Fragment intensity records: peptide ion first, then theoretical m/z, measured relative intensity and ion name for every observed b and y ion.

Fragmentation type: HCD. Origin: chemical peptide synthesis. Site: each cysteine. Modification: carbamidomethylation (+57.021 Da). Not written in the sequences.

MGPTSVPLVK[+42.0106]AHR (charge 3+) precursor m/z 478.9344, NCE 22
189.07,102 [b2]
326.70,17 [y5++]
383.21,34 [y3]
431.77,186 [y7++]
481.30,51 [y8++]
524.82,152 [y9++]
553.32,68 [y4]
573.27,17 [b6]
575.34,136 [y10++]
623.87,440 [y11++]
652.39,999 [y5]
862.53,186 [y7]

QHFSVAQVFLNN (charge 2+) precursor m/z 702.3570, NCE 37
133.06,609 [y1]
247.10,799 [y2]
266.12,340 [b2]
335.67,180 [b6++]
360.19,160 [y3]
399.70,260 [b7++]
413.19,340 [b3]
449.23,90 [b8++]
500.23,160 [b4]
599.29,260 [b5]
670.33,599 [b6]
798.39,999 [b7]
897.46,619 [b8]
1044.53,150 [b9]

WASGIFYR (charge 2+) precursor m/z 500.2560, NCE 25
175.12,20 [y1]
258.12,290 [b2]
338.18,20 [y2]
345.16,50 [b3]
485.25,140 [y3]
515.26,10 [b5]
598.33,40 [y4]
655.36,210 [y5]
742.39,999 [y6]
813.43,420 [y7]

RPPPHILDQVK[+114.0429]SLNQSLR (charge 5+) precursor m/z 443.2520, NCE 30
175.12,450 [y1]
176.11,20 [b3++]
224.64,20 [b4++]
252.15,30 [y4++]
254.16,230 [b2]
271.17,90 [b7+++]
288.20,539 [y2]
293.17,669 [b5++]
349.71,470 [b6++]
351.21,30 [b3]
375.24,739 [y3]
385.22,20 [b10+++]
406.25,330 [b7++]
448.27,50 [b4]
463.76,999 [b8++]
503.29,280 [y4]
527.79,979 [b9++]
530.30,250 [y8++]
577.33,320 [b10++]
579.83,40 [y9++]
585.33,509 [b5]
613.34,30 [b15+++]
617.34,200 [y5]
698.41,190 [b6]
730.42,100 [y6]
811.49,60 [b7]
817.45,140 [y7]
926.52,130 [b8]
1054.58,50 [b9]
1153.65,40 [b10]

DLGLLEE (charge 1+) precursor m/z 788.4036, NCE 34
148.06,110 [y1]
229.12,240 [b2]
277.10,80 [y2]
286.14,999 [b3]
390.19,180 [y3]
399.22,739 [b4]
503.27,30 [y4]
512.31,210 [b5]
560.29,20 [y5]
641.35,90 [b6]

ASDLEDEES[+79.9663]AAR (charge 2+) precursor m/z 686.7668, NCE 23
159.08,110 [b2]
175.12,130 [y1]
246.16,90 [y2]
274.10,500 [b3]
317.19,60 [y3]
387.19,300 [b4]
484.19,170 [y4]
516.23,360 [b5]
550.22,130 [y9++]
607.73,180 [y10++]
613.23,190 [y5]
631.26,130 [b6]
651.25,130 [y11++]
742.28,180 [y6]
760.30,120 [b7]
857.30,999 [y7]
889.34,100 [b8]
986.35,759 [y8]
1099.43,200 [y9]
1198.41,40 [b11]
1214.46,160 [y10]

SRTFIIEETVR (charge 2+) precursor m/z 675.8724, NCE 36
175.12,999 [y1]
244.14,290 [b2]
274.19,110 [y2]
345.19,70 [b3]
359.72,10 [b6++]
375.24,400 [y3]
424.24,40 [b7++]
488.76,10 [b8++]
492.26,100 [b4]
504.28,430 [y4]
539.28,20 [b9++]
605.34,290 [b5]
632.36,90 [y10++]
633.32,380 [y5]
718.42,340 [b6]
746.40,769 [y6]
847.47,470 [b7]
859.49,519 [y7]
976.51,420 [b8]
1006.56,440 [y8]
1077.56,240 [b9]
1107.60,639 [y9]
1176.63,100 [b10]

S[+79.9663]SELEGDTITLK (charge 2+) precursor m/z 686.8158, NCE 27
147.11,190 [y1]
255.04,110 [b2]
260.20,70 [y2]
361.24,200 [y3]
384.08,370 [b3]
474.33,40 [y4]
495.28,40 [y9++]
497.16,70 [b4]
559.80,30 [y10++]
575.38,110 [y5]
626.21,30 [b5]
690.40,80 [y6]
747.42,899 [y7]
876.47,969 [y8]
989.55,999 [y9]
1118.59,60 [y10]

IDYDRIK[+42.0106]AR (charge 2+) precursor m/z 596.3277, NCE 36
175.12,210 [y1]
229.12,70 [b2]
246.16,20 [y2]
343.23,410 [y5++]
416.26,80 [y3]
473.75,60 [b7++]
482.27,999 [y7++]
529.35,140 [y4]
539.79,50 [y8++]
663.31,30 [b5]
946.50,160 [b7]
1017.54,60 [b8]

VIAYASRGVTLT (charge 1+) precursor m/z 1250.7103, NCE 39
213.16,749 [b2]
284.20,999 [b3]
447.26,150 [b4]
518.30,50 [b5]
646.39,50 [y6]
733.42,170 [y7]
761.43,260 [b7]
818.45,80 [b8]
1131.65,80 [b11]

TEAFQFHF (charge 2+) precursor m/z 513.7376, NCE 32
166.09,30 [y1]
231.10,999 [b2]
302.13,220 [b3]
303.15,759 [y2]
363.17,40 [y5++]
431.20,10 [b7++]
450.21,310 [y3]
578.27,160 [y4]
725.34,280 [y5]
796.38,769 [y6]
925.42,80 [y7]

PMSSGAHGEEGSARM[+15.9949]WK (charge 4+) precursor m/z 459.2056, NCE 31
147.11,100 [y1]
229.10,170 [b2]
316.13,40 [b3]
333.19,30 [y2]
334.64,90 [b7++]
363.16,30 [b8++]
426.21,120 [y7++]
427.68,40 [b9++]
435.20,230 [y11+++]
452.20,30 [b14+++]
458.88,50 [y12+++]
460.19,10 [b5]
477.89,150 [y13+++]
480.23,30 [y3]
490.73,80 [y8++]
492.20,10 [b10++]
506.90,270 [y14+++]
520.71,10 [b11++]
531.22,100 [b6]
535.91,999 [y15+++]
555.26,40 [y9++]
563.24,10 [b16+++]
579.59,509 [y16+++]
583.77,569 [y10++]
636.33,20 [y4]
652.30,360 [y11++]
687.81,50 [y12++]
716.33,230 [y13++]
759.84,290 [y14++]
803.36,390 [y15++]
851.42,50 [y7]
980.46,40 [y8]
1166.53,40 [y10]

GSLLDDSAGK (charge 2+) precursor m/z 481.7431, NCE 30
145.06,70 [b2]
147.11,100 [y1]
204.13,120 [y2]
258.14,110 [b3]
275.17,50 [y3]
353.17,20 [y7++]
362.20,130 [y4]
371.23,20 [b4]
409.72,30 [y8++]
477.23,160 [y5]
592.26,929 [y6]
705.34,999 [y7]
818.43,150 [y8]

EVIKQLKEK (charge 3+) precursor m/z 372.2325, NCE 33
147.11,969 [y1]
276.16,599 [y2]
387.25,569 [y6++]
404.25,619 [y3]
443.79,519 [y7++]
517.33,669 [y4]
645.39,999 [y5]
773.49,310 [y6]